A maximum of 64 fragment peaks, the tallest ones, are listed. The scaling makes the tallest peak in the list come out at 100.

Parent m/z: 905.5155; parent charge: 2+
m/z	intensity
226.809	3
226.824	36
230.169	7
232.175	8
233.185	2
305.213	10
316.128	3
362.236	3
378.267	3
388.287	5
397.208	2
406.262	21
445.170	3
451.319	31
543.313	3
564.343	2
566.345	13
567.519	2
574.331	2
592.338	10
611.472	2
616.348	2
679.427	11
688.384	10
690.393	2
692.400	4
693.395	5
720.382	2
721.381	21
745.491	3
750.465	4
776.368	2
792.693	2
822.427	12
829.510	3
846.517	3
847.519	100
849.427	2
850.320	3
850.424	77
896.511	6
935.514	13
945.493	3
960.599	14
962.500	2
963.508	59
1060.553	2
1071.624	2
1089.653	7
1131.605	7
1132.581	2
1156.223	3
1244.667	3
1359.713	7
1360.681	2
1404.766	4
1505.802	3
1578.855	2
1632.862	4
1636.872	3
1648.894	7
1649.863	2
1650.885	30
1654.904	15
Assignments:
* 305.213 = intact tag
* 316.128 = internal WE
* 378.267 = a1+
* 397.208 = internal PALD
* 406.262 = b1+
* 445.170 = internal WEE
* 451.319 = y1+
* 564.343 = a2+
* 566.345 = y2+
* 574.331 = b2-H2O+
* 592.338 = b2+
* 679.427 = y3+
* 693.395 = a3+
* 721.381 = b3+
* 750.465 = y4+
* 822.427 = a4+
* 829.510 = y5-H2O+
* 847.519 = y5+
* 850.424 = b4+
* 896.511 = precursor-H2O++
* 935.514 = a5+
* 945.493 = b5-H2O+
* 960.599 = y6+
* 963.508 = b5+
* 1060.553 = b6+
* 1071.624 = y7-H2O+
* 1089.653 = y7+
* 1131.605 = b7+
* 1244.667 = b8+
* 1359.713 = b9+
* 1404.766 = y9+
Proposed sequence: (tmtpro)-TWEEIPALDK(tmtpro) (very high)
Mods: a TMTpro tag on the N-terminus and a TMTpro tag on K10 | Precursor mass error: -0.3 ppm | Bond coverage: 9 of 9 | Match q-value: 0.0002 | Source protein: Maltose/maltodextrin-binding periplasmic protein (malE, P0AEX9) | Species: Escherichia coli | Observed mass: 1809.016 Da | Residues the ladder does not order: none

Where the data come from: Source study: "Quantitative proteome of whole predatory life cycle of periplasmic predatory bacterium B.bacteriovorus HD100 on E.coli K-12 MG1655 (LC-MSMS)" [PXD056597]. This sample is of Bdellovibrio bacteriovorus HD100 origin. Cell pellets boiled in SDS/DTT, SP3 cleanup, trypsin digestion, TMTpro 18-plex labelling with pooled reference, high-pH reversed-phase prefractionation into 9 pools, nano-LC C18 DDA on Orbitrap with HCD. Sample details: strain: HD100 and K-12 MG1655; material: cell pellet; genotype: wild type; medium: Ca/HEPES buffer. For digestion, trypsin was used. Acquisition instrument: Orbitrap Fusion Lumos.